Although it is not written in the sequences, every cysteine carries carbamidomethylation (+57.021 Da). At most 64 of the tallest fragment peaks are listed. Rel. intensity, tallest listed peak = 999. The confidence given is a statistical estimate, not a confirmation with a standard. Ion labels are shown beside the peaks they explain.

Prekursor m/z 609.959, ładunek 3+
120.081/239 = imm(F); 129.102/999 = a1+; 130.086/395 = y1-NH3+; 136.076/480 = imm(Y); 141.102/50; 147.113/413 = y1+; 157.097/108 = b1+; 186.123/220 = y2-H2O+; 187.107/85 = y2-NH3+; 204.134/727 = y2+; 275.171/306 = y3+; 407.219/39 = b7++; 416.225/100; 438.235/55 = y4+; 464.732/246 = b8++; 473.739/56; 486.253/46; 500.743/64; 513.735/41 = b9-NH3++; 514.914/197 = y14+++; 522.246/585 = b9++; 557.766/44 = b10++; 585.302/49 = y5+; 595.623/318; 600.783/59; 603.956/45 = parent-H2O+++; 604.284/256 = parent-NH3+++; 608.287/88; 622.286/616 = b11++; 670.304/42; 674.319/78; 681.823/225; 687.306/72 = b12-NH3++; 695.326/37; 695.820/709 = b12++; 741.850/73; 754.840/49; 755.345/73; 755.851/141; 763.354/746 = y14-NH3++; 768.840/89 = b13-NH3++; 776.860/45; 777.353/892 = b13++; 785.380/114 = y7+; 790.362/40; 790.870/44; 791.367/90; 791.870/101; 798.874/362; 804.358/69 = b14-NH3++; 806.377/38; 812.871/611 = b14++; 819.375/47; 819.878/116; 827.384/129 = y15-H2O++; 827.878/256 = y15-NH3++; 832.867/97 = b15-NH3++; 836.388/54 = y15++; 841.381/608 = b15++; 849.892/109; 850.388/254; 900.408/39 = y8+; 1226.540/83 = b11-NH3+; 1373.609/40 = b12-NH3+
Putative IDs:
1) (carb)-IEGARSRDDAEFYAGK - very likely, 90%
Mods: carbamylation on the N-terminus
Intensity explained: 80%
Cleavages seen: 11 of 15
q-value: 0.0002
Protein: Large ribosomal subunit protein eL33 (LOC113493012, A0A7E5VE68)
Residues: 76-91

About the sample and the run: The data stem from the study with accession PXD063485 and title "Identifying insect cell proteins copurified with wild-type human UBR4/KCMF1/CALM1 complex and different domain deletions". Biological source: Trichoplusia ni. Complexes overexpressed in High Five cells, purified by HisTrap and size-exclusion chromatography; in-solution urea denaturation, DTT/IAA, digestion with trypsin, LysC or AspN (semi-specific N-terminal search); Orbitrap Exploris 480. The sample: strain: High Five cells; material: purified recombinant human UBR4/KCMF1/CALM1 complex with copurified insect proteins; extract: HisTrap affinity and size-exclusion purification. Digest: trypsin. The fragmentation method was HCD, and the measurements were made on Orbitrap Exploris 480.